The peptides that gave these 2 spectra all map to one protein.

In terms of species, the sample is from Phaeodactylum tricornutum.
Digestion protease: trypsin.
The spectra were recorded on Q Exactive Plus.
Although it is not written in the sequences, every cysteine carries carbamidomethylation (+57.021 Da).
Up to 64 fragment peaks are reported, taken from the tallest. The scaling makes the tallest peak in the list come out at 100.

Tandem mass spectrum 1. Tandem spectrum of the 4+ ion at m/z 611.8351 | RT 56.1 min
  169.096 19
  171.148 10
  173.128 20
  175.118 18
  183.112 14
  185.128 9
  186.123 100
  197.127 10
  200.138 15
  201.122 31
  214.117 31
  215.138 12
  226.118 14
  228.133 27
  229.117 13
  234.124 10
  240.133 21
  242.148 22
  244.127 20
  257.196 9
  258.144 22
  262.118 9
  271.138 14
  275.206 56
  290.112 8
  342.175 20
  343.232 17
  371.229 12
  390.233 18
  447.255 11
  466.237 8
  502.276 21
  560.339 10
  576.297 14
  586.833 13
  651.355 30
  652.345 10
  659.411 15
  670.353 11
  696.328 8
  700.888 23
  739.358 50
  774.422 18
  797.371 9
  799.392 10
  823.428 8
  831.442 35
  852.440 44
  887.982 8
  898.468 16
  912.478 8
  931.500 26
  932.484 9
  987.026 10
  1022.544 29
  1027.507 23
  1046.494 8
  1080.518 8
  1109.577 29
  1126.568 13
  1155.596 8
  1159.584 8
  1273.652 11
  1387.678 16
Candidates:
1. NVGAIQSLNFVEVGREDLIDKK (99%)
What each peak is:
  169.096 19 "unassigned"
  171.148 10 "unassigned"
  173.128 20 "unassigned"
  175.118 18 "unassigned"
  183.112 14 "unassigned"
  185.128 9 "unassigned"
  186.123 100 "a2"
  197.127 10 "unassigned"
  200.138 15 "unassigned"
  201.122 31 "unassigned"
  214.117 31 "b2"
  215.138 12 "unassigned"
  226.118 14 "unassigned"
  228.133 27 "internal-VGA"
  229.117 13 "unassigned"
  234.124 10 "unassigned"
  240.133 21 "unassigned"
  242.148 22 "internal-GAI"
  244.127 20 "unassigned"
  257.196 9 "y2-H2O"
  258.144 22 "unassigned"
  262.118 9 "unassigned"
  271.138 14 "b3"
  275.206 56 "y2"
  290.112 8 "unassigned"
  342.175 20 "b4"
  343.232 17 "unassigned"
  371.229 12 "unassigned"
  390.233 18 "y3"
  447.255 11 "unassigned"
  466.237 8 "unassigned"
  502.276 21 "unassigned"
  560.339 10 "unassigned"
  576.297 14 "unassigned"
  586.833 13 "y10^2+"
  651.355 30 "y11^2+"
  652.345 10 "b7-H2O"
  659.411 15 "unassigned"
  670.353 11 "b7"
  696.328 8 "unassigned"
  700.888 23 "y12^2+"
  739.358 50 "unassigned"
  774.422 18 "y13^2+"
  797.371 9 "unassigned"
  799.392 10 "unassigned"
  823.428 8 "unassigned"
  831.442 35 "y14^2+"
  852.440 44 "unassigned"
  887.982 8 "y15^2+"
  898.468 16 "unassigned"
  912.478 8 "unassigned"
  931.500 26 "y16^2+"
  932.484 9 "unassigned"
  987.026 10 "unassigned"
  1022.544 29 "unassigned"
  1027.507 23 "b10-NH3"
  1046.494 8 "unassigned"
  1080.518 8 "unassigned"
  1109.577 29 "unassigned"
  1126.568 13 "unassigned"
  1155.596 8 "unassigned"
  1159.584 8 "unassigned"
  1273.652 11 "unassigned"
  1387.678 16 "unassigned"

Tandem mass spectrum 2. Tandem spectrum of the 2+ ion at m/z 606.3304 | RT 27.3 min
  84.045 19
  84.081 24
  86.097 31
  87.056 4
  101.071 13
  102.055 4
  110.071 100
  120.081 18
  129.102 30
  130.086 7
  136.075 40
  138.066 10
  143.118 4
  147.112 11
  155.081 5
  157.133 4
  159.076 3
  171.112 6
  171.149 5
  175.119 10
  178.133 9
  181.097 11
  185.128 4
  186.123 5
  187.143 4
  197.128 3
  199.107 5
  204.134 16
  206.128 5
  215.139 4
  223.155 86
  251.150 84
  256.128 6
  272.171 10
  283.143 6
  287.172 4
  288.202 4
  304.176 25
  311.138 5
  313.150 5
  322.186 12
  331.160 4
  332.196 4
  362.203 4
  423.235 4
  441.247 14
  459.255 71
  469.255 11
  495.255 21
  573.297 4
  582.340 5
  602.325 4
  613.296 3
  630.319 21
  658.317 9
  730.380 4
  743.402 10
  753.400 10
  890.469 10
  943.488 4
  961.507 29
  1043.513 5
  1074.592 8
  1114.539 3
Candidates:
1. HLAFIGNPGTGK (99%)
What each peak is:
  84.045 19 "unassigned"
  84.081 24 "K-NH3 immonium"
  86.097 31 "L/I immonium"
  87.056 4 "N immonium"
  101.071 13 "unassigned"
  102.055 4 "unassigned"
  110.071 100 "H immonium"
  120.081 18 "F immonium"
  129.102 30 "y1-H2O"
  130.086 7 "y1-NH3"
  136.075 40 "unassigned"
  138.066 10 "unassigned"
  143.118 4 "internal-IG-CO"
  147.112 11 "y1"
  155.081 5 "internal-PG"
  157.133 4 "internal-LA-CO"
  159.076 3 "internal-GT"
  171.112 6 "internal-IG"
  171.149 5 "unassigned"
  175.119 10 "unassigned"
  178.133 9 "unassigned"
  181.097 11 "unassigned"
  185.128 4 "internal-LA"
  186.123 5 "y2-H2O"
  187.143 4 "unassigned"
  197.128 3 "unassigned"
  199.107 5 "unassigned"
  204.134 16 "y2"
  206.128 5 "unassigned"
  215.139 4 "unassigned"
  223.155 86 "a2"
  251.150 84 "b2"
  256.128 6 "internal-PGT"
  272.171 10 "unassigned"
  283.143 6 "unassigned"
  287.172 4 "y3-H2O"
  288.202 4 "unassigned"
  304.176 25 "b3-H2O"
  311.138 5 "unassigned"
  313.150 5 "internal-PGTG"
  322.186 12 "b3"
  331.160 4 "unassigned"
  332.196 4 "internal-LAF"
  362.203 4 "y4"
  423.235 4 "unassigned"
  441.247 14 "y5-H2O"
  459.255 71 "y5"
  469.255 11 "b4"
  495.255 21 "unassigned"
  573.297 4 "y6"
  582.340 5 "b5"
  602.325 4 "unassigned"
  613.296 3 "y7-NH3"
  630.319 21 "y7"
  658.317 9 "unassigned"
  730.380 4 "unassigned"
  743.402 10 "y8"
  753.400 10 "b7"
  890.469 10 "y9"
  943.488 4 "unassigned"
  961.507 29 "y10"
  1043.513 5 "unassigned"
  1074.592 8 "y11"
  1114.539 3 "unassigned"

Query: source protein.
AAA+ ATPase domain-containing protein (PTTT1_LOCUS62, A0A8J9X0E9).

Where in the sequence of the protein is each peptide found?
HLAFIGNPGTGK (119-130), NVGAIQSLNFVEVGREDLIDKK (143-164).

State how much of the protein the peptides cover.
Of 368 residues, they cover 34 (9%).